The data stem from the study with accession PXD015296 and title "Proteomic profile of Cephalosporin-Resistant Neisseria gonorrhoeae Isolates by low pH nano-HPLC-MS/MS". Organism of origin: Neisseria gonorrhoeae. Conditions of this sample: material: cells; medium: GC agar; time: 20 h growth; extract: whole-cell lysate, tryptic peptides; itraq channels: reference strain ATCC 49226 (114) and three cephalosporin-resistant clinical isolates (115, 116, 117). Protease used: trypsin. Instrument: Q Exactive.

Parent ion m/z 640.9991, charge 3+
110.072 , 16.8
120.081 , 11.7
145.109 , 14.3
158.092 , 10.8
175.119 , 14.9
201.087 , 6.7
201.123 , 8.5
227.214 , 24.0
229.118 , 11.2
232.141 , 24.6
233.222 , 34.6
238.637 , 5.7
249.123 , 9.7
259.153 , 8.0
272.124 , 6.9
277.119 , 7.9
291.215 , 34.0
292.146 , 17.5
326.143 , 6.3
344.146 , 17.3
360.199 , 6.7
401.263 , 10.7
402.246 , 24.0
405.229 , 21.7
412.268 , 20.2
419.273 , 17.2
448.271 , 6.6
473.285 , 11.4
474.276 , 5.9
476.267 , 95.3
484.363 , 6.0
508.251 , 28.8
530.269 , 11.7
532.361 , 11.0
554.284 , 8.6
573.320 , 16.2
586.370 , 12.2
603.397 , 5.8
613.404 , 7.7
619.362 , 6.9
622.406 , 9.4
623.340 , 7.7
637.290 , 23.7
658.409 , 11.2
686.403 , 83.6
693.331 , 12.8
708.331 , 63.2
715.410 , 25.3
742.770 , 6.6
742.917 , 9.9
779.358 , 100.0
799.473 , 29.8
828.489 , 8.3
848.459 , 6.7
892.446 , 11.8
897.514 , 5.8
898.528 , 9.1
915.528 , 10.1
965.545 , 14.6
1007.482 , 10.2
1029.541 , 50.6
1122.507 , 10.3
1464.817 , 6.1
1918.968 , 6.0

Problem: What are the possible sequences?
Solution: [iTRAQ4plex]-M[Oxidation]IAPILDDIAAEFEGR
Est. probability: 99%
Runners-up: nothing close

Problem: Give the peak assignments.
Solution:
175.119	y1
232.141	y2
508.251	y4
637.290	y5
708.331	y6
892.446	y8
1007.482	y9
1122.507	y10
292.146	b1
405.229	b2
476.267	b3
573.320	b4
686.403	b5
1029.541	b8
158.092	y1-NH3
412.268	b3-CH4SO
622.406	b5-CH4SO
965.545	b8-CH4SO
448.271	a3
658.409	a5
201.087	int AE
201.123	int LD-CO
229.118	int LD
249.123	int EF-CO
272.124	int AAE
277.119	int EF
344.146	int LDD
554.284	int PILDD
120.081	Imm-F
145.109	whole tag
Probably co-isolated: [iTRAQ4plex]-NTLLEISIAHLDTELSEIQK[iTRAQ4plex], 4+, precursor 639.61. Ions: y1 291.215, b2 360.199, y2 419.273, b3 473.285, y3 532.361, b4 586.370, b5 715.410, b7 915.528, b12 1464.817